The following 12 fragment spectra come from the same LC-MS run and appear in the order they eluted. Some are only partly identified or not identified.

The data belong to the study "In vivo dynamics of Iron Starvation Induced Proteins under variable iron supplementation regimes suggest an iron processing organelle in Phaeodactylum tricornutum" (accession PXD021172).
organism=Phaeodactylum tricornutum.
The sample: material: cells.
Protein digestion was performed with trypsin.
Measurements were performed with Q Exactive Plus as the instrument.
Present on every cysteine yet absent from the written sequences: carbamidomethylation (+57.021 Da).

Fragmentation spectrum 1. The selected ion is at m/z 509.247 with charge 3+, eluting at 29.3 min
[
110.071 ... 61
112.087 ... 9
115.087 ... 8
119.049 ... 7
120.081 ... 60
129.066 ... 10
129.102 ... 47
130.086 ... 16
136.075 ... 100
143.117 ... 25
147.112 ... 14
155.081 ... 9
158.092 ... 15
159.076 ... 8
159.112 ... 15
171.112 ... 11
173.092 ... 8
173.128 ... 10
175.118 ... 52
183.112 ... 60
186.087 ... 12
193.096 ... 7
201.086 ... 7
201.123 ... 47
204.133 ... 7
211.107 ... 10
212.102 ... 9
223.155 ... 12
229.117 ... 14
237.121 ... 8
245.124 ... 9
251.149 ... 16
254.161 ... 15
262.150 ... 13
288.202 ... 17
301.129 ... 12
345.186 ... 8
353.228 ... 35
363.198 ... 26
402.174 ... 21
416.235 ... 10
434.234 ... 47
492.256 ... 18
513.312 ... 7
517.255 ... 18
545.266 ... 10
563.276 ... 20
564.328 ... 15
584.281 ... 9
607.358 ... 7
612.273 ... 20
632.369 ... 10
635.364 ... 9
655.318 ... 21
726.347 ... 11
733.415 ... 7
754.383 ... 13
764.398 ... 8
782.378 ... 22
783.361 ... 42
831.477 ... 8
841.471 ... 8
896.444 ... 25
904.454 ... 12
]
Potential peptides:
1. EVTYHLGYEATSR, high, 99%
Fragment assignments: 110.071: immonium H, 112.087: immonium R-NH3, 136.075: immonium Y, 143.117: internal-LG-CO, 155.081: internal-AT-H2O, 158.092: y1-NH3, 171.112: internal-LG, 173.092: internal-AT, 175.118: y1, 201.086: internal-EA, 201.123: a2, 211.107: b2-H2O, 223.155: internal-HL-CO, 229.117: b2, 245.124: y2-NH3, 251.149: internal-HL, 262.150: y2, 301.129: internal-YH, 345.186: y3-H2O, 363.198: y3, 402.174: internal-TYH, 434.234: y4, 517.255: y9^2+, 545.266: y5-H2O, 563.276: y5, 612.273: b5-H2O, 782.378: b7-H2O, 783.361: y7, 896.444: y8

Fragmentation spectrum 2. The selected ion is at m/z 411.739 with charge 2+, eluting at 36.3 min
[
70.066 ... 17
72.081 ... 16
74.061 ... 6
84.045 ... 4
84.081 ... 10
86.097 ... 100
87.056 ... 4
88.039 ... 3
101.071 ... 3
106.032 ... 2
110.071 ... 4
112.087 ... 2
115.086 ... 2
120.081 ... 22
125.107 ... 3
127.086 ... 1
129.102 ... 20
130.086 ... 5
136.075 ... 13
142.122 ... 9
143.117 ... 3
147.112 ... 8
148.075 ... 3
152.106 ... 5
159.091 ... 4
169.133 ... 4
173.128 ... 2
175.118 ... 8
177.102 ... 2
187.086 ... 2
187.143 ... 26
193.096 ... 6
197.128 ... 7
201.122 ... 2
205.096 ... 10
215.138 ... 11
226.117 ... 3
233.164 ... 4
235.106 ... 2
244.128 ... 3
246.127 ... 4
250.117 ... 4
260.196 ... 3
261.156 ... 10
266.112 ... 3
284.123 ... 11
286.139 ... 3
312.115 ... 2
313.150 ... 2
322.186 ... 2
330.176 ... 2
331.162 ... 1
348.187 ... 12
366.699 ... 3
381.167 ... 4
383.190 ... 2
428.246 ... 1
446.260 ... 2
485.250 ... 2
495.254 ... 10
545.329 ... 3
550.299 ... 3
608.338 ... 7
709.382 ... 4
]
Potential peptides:
1. LTLFSNK, high, 99%
Fragment assignments: 74.061: immonium T, 84.081: immonium K-NH3, 86.097: immonium L/I, 87.056: immonium N, 120.081: immonium F, 129.102: y1-H2O, 130.086: y1-NH3, 147.112: y1, 187.143: a2, 197.128: b2-H2O, 215.138: b2, 235.106: internal-FS, 244.128: y2-NH3, 261.156: y2, 330.176: y3-H2O, 331.162: y3-NH3, 348.187: y3, 495.254: y4, 608.338: y5, 709.382: y6

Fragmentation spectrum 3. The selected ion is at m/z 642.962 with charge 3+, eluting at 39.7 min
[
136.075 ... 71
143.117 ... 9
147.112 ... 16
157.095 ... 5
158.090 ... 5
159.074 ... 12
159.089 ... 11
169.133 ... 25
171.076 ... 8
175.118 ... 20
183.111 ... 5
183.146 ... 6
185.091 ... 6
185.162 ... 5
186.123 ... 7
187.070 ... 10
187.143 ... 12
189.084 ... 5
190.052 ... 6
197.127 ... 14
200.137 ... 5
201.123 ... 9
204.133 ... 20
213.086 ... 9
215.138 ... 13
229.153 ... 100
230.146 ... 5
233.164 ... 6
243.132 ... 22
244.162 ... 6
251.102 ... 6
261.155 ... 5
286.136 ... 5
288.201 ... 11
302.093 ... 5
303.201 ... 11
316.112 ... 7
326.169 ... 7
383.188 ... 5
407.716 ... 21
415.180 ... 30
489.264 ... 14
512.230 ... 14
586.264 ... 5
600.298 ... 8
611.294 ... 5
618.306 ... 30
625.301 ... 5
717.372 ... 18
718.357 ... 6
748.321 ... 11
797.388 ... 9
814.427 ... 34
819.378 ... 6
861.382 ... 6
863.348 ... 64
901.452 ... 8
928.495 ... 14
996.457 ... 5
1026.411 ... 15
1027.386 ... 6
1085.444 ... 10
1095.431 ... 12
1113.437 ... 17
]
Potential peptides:
1. DAFREEDYSPVEGEVGK, high, 99%
Fragment assignments: 136.075: immonium Y, 147.112: y1, 157.095: internal-VG, 159.074: a2, 169.133: internal-PV-CO, 185.091: internal-SP, 186.123: y2-H2O, 187.070: b2, 197.127: internal-PV, 204.133: y2, 251.102: internal-YS, 286.136: internal-VEG, 303.201: y3, 316.112: internal-EGE, 326.169: internal-PVE, 383.188: internal-PVEG, 407.716: y8^2+, 415.180: internal-VEGE, 489.264: y5, 512.230: internal-PVEGE, 600.298: y6-H2O, 618.306: y6, 717.372: y7, 748.321: b6, 814.427: y8, 863.348: b7, 901.452: y9, 1026.411: b8, 1085.444: a9, 1095.431: b9-H2O, 1113.437: b9

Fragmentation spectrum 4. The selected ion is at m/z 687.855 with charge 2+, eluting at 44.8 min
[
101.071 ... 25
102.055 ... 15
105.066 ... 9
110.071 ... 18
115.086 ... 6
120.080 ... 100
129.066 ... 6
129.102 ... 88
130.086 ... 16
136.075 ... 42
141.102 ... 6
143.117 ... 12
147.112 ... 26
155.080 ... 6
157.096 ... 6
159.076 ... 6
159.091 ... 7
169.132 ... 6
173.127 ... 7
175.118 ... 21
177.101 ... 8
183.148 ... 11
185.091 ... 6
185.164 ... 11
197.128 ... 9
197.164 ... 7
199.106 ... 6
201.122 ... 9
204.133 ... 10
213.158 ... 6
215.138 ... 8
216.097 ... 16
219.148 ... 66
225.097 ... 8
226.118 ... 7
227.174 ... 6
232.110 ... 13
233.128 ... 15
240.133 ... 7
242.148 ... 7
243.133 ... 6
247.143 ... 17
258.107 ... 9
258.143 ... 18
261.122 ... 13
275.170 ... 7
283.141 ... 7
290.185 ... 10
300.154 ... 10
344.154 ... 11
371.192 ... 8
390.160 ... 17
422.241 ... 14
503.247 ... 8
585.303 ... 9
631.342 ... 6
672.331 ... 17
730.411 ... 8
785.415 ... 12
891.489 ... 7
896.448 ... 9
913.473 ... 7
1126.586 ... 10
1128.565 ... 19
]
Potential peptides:
1. FVSQQLSYFQK, high, 99%
Fragment assignments: 101.071: immonium Q, 120.080: immonium F, 129.102: y1-H2O, 130.086: y1-NH3, 136.075: immonium Y, 147.112: y1, 173.127: internal-LS-CO, 201.122: internal-LS, 216.097: internal-SQ, 219.148: a2, 242.148: internal-QL, 247.143: b2, 258.143: y2-NH3, 275.170: y2, 344.154: internal-SQQ, 422.241: y3, 585.303: y4, 672.331: y5, 785.415: y6, 896.448: y7-NH3, 913.473: y7, 1128.565: y9

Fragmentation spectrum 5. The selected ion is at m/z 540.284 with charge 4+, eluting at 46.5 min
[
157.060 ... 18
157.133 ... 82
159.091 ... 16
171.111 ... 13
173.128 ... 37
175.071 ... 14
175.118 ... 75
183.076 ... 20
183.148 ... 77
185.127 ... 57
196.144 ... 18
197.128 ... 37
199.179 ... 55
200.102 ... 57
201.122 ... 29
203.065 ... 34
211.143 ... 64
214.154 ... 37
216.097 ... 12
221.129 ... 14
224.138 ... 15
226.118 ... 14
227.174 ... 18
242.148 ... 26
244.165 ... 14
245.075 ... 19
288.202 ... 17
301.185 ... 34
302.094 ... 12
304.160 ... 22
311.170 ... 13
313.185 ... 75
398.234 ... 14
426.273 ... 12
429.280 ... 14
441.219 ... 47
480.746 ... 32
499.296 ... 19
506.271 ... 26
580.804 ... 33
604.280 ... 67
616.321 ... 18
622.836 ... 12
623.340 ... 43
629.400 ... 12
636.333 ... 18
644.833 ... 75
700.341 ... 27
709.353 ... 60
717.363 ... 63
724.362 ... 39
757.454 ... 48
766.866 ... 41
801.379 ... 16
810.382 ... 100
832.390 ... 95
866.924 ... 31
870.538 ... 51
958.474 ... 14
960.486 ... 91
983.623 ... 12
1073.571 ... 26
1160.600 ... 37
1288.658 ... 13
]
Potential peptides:
1. LAQLLSDEGASIKDIYHER, high, 99%
Fragment assignments: 157.133: a2, 173.128: internal-LS-CO, 175.071: internal-SD-CO, 175.118: y1, 185.127: b2, 199.179: internal-LL-CO, 200.102: internal-AQ, 201.122: internal-LS, 203.065: internal-SD, 214.154: internal-QL-CO, 216.097: internal-GAS, 227.174: internal-LL, 242.148: internal-QL, 245.075: internal-DE, 302.094: internal-DEG, 304.160: y2, 313.185: b3, 426.273: b4, 441.219: y3, 480.746: y7^2+, 580.804: y9^2+, 604.280: y4, 616.321: y10^2+, 644.833: y11^2+, 700.341: y5-NH3, 709.353: y12^2+, 717.363: y5, 766.866: y13^2+, 801.379: y14-H2O^2+, 810.382: y14^2+, 832.390: y6, 866.924: y15^2+, 960.486: y7, 1073.571: y8, 1160.600: y9, 1288.658: y11

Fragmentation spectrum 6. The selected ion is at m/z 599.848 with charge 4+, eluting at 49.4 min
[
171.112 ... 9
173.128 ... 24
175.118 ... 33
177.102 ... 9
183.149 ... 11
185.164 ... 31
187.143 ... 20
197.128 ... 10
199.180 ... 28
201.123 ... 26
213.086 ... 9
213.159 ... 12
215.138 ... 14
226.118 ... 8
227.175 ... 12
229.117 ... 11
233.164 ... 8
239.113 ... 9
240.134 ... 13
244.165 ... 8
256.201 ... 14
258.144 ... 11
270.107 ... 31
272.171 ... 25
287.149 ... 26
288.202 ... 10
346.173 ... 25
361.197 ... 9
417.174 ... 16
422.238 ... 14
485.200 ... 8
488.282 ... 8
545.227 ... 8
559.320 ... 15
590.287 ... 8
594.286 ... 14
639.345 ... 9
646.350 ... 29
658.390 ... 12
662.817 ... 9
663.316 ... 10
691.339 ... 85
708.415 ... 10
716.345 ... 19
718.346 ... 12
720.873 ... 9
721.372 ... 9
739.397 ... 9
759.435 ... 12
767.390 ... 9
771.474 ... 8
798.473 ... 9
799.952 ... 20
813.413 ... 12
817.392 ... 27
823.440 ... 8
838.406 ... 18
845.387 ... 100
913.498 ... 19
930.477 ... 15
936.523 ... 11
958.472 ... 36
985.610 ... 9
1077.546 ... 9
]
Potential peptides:
1. LLSIEKNPPIQQVIDTHVVPR, fairly high, 90%
Fragment assignments: 175.118: y1, 199.180: a2, 227.175: b2, 272.171: y2, 488.282: b9-NH3^2+, 708.415: y6, 798.473: b7, 799.952: y14^2+, 823.440: y7, 936.523: y8

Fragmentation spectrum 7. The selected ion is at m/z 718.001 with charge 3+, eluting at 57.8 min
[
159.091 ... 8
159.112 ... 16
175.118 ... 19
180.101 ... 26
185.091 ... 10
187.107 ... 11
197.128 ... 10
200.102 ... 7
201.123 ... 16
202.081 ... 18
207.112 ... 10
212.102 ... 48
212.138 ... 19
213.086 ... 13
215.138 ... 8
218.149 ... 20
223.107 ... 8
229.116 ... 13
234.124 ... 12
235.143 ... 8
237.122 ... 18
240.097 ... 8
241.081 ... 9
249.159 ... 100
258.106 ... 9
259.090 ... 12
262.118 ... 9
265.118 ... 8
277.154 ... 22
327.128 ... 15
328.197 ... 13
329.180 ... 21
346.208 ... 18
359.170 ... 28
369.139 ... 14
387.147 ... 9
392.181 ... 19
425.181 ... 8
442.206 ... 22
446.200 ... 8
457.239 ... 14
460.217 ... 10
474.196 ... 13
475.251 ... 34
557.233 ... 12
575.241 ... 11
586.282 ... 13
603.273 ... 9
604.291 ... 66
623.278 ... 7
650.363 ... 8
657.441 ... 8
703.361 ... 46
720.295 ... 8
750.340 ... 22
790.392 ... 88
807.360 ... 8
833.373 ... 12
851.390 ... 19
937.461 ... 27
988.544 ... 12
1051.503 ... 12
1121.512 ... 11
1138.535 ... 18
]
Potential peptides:
1. YIDPNFTYSNFSVEEQAK, high, 99%
Fragment assignments: 159.112: internal-SV-CO, 185.091: internal-DP-CO, 187.107: internal-SV, 200.102: internal-QA, 201.123: y2-NH3, 202.081: internal-SN, 212.102: internal-PN, 213.086: internal-DP, 218.149: y2, 229.116: internal-ID, 234.124: internal-NF-CO, 237.122: internal-TY-CO, 240.097: internal-EQ-H2O, 241.081: internal-EE-H2O, 249.159: a2, 258.106: internal-EQ, 259.090: internal-EE, 262.118: internal-NF, 265.118: internal-TY, 277.154: b2, 327.128: internal-DPN, 328.197: y3-H2O, 329.180: y3-NH3, 346.208: y3, 359.170: internal-PNF, 392.181: b3, 457.239: y4-H2O, 460.217: internal-PNFT, 474.196: internal-DPNF, 475.251: y4, 586.282: y5-H2O, 603.273: b5, 604.291: y5, 623.278: internal-PNFTY, 703.361: y6, 750.340: b6, 790.392: y7, 833.373: b7-H2O, 851.390: b7, 937.461: y8, 1051.503: y9, 1121.512: y10-NH3, 1138.535: y10

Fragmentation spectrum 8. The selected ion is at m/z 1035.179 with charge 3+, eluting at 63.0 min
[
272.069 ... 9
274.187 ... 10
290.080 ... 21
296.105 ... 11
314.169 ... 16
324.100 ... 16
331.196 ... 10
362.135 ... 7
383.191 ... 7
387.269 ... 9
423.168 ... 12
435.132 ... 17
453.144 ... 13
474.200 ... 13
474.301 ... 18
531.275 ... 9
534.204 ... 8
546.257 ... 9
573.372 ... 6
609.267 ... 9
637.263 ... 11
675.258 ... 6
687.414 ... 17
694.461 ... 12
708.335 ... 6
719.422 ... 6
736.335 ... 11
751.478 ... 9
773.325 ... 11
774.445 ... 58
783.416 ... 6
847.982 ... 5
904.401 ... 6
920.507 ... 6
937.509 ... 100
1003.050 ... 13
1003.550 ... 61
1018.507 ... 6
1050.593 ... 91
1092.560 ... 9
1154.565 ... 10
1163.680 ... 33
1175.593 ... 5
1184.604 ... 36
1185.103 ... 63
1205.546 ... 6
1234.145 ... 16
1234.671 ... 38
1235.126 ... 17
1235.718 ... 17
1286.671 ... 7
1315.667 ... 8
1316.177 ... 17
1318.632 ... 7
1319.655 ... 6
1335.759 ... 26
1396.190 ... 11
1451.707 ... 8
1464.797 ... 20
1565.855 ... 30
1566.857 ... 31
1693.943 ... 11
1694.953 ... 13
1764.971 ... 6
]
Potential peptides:
1. ALECYVGQDSDTAKTETAILYSNVSLVR, high, 99%
Fragment assignments: 272.069: internal-EC-H2O, 274.187: y2, 290.080: internal-EC, 296.105: internal-CY-CO, 314.169: b3, 324.100: internal-CY, 387.269: y3, 423.168: internal-CYV, 435.132: internal-ECY-H2O, 453.144: internal-ECY, 474.200: b4, 474.301: y4, 573.372: y5, 609.267: a5, 637.263: b5, 687.414: y6, 708.335: a6, 736.335: b6, 774.445: y7, 783.416: y14^2+, 937.509: y8, 1050.593: y9, 1163.680: y10, 1175.593: y22-H2O^2+, 1184.604: y22^2+, 1185.103: y22^2+ 13C, 1234.145: y23^2+, 1315.667: y24^2+, 1316.177: y24^2+ 13C, 1335.759: y12, 1451.707: y26-NH3^2+, 1464.797: y13, 1565.855: y14, 1566.857: y14 13C, 1693.943: y15, 1694.953: y15 13C, 1764.971: y16

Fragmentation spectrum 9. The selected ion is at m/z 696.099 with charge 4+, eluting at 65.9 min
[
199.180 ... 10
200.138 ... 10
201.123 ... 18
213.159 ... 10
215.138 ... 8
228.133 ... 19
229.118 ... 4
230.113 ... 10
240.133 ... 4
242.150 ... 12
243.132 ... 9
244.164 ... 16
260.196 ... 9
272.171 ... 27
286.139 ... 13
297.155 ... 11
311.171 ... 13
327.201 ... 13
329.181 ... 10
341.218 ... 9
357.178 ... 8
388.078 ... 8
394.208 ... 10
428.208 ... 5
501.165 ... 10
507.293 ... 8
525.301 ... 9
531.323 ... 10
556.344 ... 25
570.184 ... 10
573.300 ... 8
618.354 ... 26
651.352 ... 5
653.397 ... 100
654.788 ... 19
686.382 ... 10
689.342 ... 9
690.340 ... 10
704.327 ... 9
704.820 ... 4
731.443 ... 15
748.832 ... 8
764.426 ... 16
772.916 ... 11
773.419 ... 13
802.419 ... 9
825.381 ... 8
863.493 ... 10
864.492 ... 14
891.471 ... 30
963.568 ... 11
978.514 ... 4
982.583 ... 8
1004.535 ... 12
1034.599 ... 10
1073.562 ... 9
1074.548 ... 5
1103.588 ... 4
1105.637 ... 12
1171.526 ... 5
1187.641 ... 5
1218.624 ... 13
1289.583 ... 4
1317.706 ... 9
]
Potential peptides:
1. STNDDDVIDRIDHVLEYQPPAQLK, low, 60%
Fragment assignments: 260.196: y2, 297.155: internal-PAQ, 327.201: y6^2+, 394.208: internal-QPPA, 507.293: internal-PPAQL, 556.344: y5, 653.397: y6, 748.832: b13^2+, 764.426: y7-NH3, 1073.562: y9

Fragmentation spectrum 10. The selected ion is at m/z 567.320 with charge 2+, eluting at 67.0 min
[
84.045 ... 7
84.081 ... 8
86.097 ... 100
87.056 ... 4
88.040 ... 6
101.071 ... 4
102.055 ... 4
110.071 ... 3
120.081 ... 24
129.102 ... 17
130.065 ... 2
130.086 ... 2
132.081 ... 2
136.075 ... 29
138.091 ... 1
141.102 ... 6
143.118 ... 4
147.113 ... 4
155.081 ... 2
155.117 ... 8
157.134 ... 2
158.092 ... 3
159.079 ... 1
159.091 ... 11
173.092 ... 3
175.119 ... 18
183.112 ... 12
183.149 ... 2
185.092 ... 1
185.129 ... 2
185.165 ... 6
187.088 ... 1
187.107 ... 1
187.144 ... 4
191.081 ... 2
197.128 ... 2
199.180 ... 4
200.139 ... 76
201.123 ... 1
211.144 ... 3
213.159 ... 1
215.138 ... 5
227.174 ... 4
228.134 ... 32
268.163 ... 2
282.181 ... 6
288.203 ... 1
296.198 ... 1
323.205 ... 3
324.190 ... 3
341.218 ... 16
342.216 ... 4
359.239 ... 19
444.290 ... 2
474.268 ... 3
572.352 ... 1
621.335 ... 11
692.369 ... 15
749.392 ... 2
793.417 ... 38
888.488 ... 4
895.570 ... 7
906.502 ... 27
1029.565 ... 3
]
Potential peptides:
1. NLLTAFDALR, high, 99%
Fragment assignments: 86.097: immonium L/I, 87.056: a1, 88.040: immonium D, 120.081: immonium F, 155.081: internal-TA-H2O, 157.134: internal-AL-CO, 158.092: y1-NH3, 173.092: internal-TA, 175.119: y1, 185.129: internal-AL, 187.144: internal-LT-CO, 197.128: internal-LT-H2O, 199.180: internal-LL-CO, 200.139: a2, 215.138: internal-LT, 227.174: internal-LL, 228.134: b2, 288.203: y2, 323.205: b3-H2O, 324.190: b3-NH3, 341.218: b3, 342.216: y3-NH3, 359.239: y3, 474.268: y4, 621.335: y5, 692.369: y6, 793.417: y7, 888.488: y8-H2O, 906.502: y8

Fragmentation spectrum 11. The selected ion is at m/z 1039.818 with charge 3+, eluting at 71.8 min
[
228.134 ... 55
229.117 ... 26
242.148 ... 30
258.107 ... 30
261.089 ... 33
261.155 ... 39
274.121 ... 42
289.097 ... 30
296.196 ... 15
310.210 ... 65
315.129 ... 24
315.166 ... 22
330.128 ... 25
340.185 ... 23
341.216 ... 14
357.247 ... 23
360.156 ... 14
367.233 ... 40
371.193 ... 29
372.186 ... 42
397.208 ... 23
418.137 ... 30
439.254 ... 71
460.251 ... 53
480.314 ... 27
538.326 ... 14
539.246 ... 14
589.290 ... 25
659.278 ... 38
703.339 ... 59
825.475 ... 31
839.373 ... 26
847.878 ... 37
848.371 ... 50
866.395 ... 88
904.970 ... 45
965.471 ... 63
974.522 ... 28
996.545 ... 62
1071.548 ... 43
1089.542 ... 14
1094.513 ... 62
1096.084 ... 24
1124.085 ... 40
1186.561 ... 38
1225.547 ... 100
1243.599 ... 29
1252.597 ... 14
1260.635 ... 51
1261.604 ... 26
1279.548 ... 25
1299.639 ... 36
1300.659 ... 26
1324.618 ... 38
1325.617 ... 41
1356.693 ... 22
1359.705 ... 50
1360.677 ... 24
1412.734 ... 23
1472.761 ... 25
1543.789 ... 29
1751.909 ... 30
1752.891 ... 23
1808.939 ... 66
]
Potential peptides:
1. INSTGTDGKETFNVDDVVMEVYNEAQNK, fairly high, 90%
Fragment assignments: 228.134: b2, 261.155: y2, 315.129: internal-NEA, 315.166: b3, 330.128: internal-VDD, 360.156: internal-VME, 372.186: y3-NH3, 460.251: y4, 539.246: y9-NH3^2+, 589.290: y5, 703.339: y6, 839.373: b16-NH3^2+, 847.878: b16^2+, 866.395: y7, 965.471: y8, 1094.513: y9, 1186.561: y20^2+, 1225.547: y10, 1324.618: y11, 1325.617: y11 13C

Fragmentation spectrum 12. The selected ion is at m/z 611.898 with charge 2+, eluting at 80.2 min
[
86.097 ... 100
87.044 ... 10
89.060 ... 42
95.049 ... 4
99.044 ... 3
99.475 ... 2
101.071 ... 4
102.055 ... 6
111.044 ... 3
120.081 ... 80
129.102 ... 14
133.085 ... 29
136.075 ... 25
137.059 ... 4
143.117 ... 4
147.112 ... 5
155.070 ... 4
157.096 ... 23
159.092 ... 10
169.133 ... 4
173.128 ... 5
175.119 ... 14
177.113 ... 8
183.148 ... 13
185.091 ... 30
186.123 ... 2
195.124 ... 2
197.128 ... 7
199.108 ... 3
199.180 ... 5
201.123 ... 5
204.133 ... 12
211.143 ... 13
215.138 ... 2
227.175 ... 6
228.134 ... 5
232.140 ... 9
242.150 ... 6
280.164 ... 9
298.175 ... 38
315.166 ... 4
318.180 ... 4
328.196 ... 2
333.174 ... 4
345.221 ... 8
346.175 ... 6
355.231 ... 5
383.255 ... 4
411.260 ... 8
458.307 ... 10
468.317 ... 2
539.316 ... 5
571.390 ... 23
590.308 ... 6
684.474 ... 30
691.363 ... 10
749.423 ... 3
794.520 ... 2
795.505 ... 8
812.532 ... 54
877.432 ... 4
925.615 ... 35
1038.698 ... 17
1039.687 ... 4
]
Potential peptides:
1. SPLLQILLLGR, high, 99%
Fragment assignments: 86.097: immonium L/I, 101.071: immonium Q, 157.096: a2, 175.119: y1, 183.148: internal-PL-CO, 185.091: b2, 199.180: internal-LL-CO, 211.143: internal-PL, 227.175: internal-LL, 232.140: y2, 242.150: internal-LQ, 280.164: b3-H2O, 298.175: b3, 328.196: y3-NH3, 345.221: y3, 355.231: internal-LLQ, 411.260: b4, 458.307: y4, 468.317: internal-LLQI, 539.316: b5, 571.390: y5, 684.474: y6, 795.505: y7-NH3, 812.532: y7, 925.615: y8, 1038.698: y9